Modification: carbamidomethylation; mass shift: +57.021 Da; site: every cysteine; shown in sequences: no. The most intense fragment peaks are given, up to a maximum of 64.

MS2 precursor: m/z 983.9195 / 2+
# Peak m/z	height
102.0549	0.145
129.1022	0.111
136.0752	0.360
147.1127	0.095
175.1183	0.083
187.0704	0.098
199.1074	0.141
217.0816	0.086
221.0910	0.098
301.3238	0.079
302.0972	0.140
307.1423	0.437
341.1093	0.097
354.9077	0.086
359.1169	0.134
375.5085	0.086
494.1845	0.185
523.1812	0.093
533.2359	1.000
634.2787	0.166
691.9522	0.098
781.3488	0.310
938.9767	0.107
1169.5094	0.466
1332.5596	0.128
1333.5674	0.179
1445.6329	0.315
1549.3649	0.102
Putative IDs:
#1 N(deam)GEGYLYSSDVFTPECK [0.99]
PTMs: deamidation on N1
Precursor mass error: -2.9 ppm
Explained intensity: 81%
Bonds covered: 10 of 16
Source protein: Fibroblast growth factor 12 (FGF12, P61328)
Neutral mass: 1965.824 Da
Residues whose order the peaks leave open: N1-E3, S8-V11, P14-E15
Matched peaks: 147.1127 y1, 307.1423 y2, 533.2359 y4, 634.2787 y5, 781.3488 y6, 1169.5094 y10, 1332.5596 y11, 1445.6329 y12, 302.0972 b3, 359.1169 b4, 1333.5674 b12, 129.1022 y1-H2O, 341.1093 b4-H2O, 187.0704 GE internal, 199.1074 TP internal, 221.0910 GY internal, 102.0549 imm. E, 136.0752 imm. Y

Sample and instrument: Sampled organism(s): Homo sapiens. Sample details: run type: fraction series; material: post-mortem brain tissue; clinical group: dementia; fraction: ERLIC fraction 16. Fragmentation type: HCD.